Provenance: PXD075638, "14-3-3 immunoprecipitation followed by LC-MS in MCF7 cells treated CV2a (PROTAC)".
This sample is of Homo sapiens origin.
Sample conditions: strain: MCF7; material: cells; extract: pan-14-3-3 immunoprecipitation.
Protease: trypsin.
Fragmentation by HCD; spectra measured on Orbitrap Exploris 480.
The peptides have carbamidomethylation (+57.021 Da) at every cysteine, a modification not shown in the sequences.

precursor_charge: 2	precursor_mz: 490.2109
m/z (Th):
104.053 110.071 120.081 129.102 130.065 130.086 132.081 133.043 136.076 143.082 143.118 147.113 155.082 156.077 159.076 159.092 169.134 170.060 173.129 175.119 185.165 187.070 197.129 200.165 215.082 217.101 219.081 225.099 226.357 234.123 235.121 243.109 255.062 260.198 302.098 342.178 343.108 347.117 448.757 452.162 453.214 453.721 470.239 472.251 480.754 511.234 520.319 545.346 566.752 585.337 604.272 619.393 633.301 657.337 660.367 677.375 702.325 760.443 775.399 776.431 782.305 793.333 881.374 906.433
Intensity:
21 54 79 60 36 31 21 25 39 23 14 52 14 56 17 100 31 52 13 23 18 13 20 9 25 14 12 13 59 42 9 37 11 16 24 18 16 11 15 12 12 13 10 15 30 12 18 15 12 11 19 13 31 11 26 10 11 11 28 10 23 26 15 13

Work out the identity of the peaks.
156.077 → y1 +H
243.109 → y2 +S
342.178 → y3 +V
470.239 → y4 +Q
633.301 → y5 +Y
793.333 → y6 +C
347.117 → b2 +WC
225.099 → y2-H2O
453.214 → y4-NH3
452.162 → int(CYQ)
110.071 → immonium H
133.043 → immonium C(cam)
136.076 → immonium Y
159.092 → immonium W

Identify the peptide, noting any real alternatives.
1. WCYQVSH, 99%